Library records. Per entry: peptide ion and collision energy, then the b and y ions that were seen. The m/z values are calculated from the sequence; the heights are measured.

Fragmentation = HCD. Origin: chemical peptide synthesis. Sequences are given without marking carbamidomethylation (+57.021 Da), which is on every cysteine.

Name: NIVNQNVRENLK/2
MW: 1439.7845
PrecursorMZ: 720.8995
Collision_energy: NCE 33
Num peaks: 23
147.11 20 y1
228.13 100 b2
260.20 12 y2
327.20 27 b3
374.24 5 y3
441.25 5 b4
503.28 5 y4
534.28 3 b9^2
557.80 20 y9^2
569.30 4 b5
591.30 5 b10^2
607.34 49 y10^2
659.38 13 y5
663.88 5 y11^2
758.45 9 y6
872.49 23 y7
938.52 4 b8
1000.55 22 y8
1067.56 12 b9
1114.60 91 y9
1181.60 16 b10
1213.66 77 y10
1294.69 10 b11

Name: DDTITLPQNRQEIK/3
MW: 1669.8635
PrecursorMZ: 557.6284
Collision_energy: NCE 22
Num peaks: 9
231.06 10 b2
260.20 2 y2
332.11 15 b3
445.19 3 b4
506.78 16 y8^2
563.32 10 y9^2
613.85 100 y10^2
670.39 35 y11^2
720.91 32 y12^2

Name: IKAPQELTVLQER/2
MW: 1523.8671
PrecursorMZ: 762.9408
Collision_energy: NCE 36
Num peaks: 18
175.12 15 y1
242.19 23 b2
304.16 4 y2
313.22 26 b3
432.22 7 y3
545.30 16 y4
558.31 1 y9^2
606.83 18 y10^2
642.35 2 y11^2
644.37 15 y5
706.40 3 y12^2
745.42 38 y6
858.50 37 y7
987.55 50 y8
1115.61 25 y9
1212.66 100 y10
1283.70 44 y11
1411.79 1 y12

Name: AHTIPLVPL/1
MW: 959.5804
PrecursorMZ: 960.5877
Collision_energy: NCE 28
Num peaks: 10
209.10 20 b2
229.15 33 y2
310.15 44 b3
328.22 5 y3
423.24 58 b4
520.29 4 b5
538.36 34 y5
633.37 20 b6
651.44 3 y6
732.44 100 b7